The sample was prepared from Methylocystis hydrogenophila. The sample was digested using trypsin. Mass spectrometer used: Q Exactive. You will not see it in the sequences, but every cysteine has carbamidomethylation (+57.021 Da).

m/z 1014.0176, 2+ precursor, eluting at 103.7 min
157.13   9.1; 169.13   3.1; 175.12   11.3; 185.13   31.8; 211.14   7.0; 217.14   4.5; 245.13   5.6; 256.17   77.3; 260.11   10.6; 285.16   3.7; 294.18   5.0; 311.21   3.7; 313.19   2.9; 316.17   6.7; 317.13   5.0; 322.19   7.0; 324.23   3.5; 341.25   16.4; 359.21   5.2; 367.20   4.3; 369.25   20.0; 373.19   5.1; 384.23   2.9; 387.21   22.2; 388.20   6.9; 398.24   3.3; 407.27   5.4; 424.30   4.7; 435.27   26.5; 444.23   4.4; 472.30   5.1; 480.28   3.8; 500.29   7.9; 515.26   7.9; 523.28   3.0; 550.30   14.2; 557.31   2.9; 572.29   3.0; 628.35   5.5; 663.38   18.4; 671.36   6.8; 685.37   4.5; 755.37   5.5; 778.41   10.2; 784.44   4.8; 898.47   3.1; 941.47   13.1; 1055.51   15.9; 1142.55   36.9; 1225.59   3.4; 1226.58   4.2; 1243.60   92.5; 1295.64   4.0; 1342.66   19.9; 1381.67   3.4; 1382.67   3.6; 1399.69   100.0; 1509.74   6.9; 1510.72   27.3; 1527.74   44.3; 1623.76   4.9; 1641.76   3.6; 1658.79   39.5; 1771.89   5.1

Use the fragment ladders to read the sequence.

A neutral mass of 2026.021 Da follows from the precursor at m/z 1014.0176 with charge 2+.

Beginning at water plus a proton (19.018), read the y ions from the C-terminus:
y1 175.12: +156.10 = R
y2 322.19: +147.07 = F
y3 435.27: +113.08 = L/I
y4 550.30: +115.03 = D
y5 663.38: +113.08 = L/I
y6 778.41: +115.03 = D
y7 941.47: +163.06 = Y
y8 1055.51: +114.04 = N
y9 1142.55: +87.04 = S
y10 1243.60: +101.05 = T
y11 1342.66: +99.06 = V
y12 1399.69: +57.03 = G
y13 1527.74: +128.05 = Q
y14 1658.79: +131.05 = M
MH+ minus the last y ion: 368.24 = an unread stretch

Start at 1.007 (a proton) and follow the b series from the N-terminus:
b2 185.13: +184.12 = possibly A + L/I (order not shown)
b3 256.17: +71.04 = A
b4 369.25: +113.08 = L/I
b5 500.29: +131.04 = M
b6 628.35: +128.06 = Q
b7 685.37: +57.02 = G
b8 784.44: +99.07 = V

The steps fix <184.12>ALMQGVTSNYDLDLFR, where a mass stands for residues that they leave open. L is written for L/I.

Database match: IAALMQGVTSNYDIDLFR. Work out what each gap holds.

184.12: IA, 184.121 by calculation
The whole peptide comes to 2026.019 Da, against 2026.021 measured.

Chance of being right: 99%
Explained peaks: y12 at 1399.69; y10 at 1243.60; b3 at 256.17; y13 at 1527.74; y14 at 1658.79; y9 at 1142.55; b2 at 185.13; y13-17 at 1510.72; y3 at 435.27; int. AALM at 387.21; b4 at 369.25; y11 at 1342.66; y5 at 663.38; a4 at 341.25; y8 at 1055.51; y4 at 550.30; y7 at 941.47; y1 at 175.12; int. MQ at 260.11; y6 at 778.41; a2 at 157.13; b5 at 500.29; y2 at 322.19; y13-18 at 1509.74; int. ALM at 316.17; int. LM at 245.13; b6 at 628.35; y13-18(2+) at 755.37; a5 at 472.30; int. LMQ at 373.19; int. MQG at 317.13; b8 at 784.44; b7 at 685.37; int. LM-28 at 217.14; int. ALMQ at 444.23; y10-17 at 1226.58; int. QGV at 285.16; y12-17 at 1382.67; y14-17 at 1641.76; y12-18 at 1381.67; y10-18 at 1225.59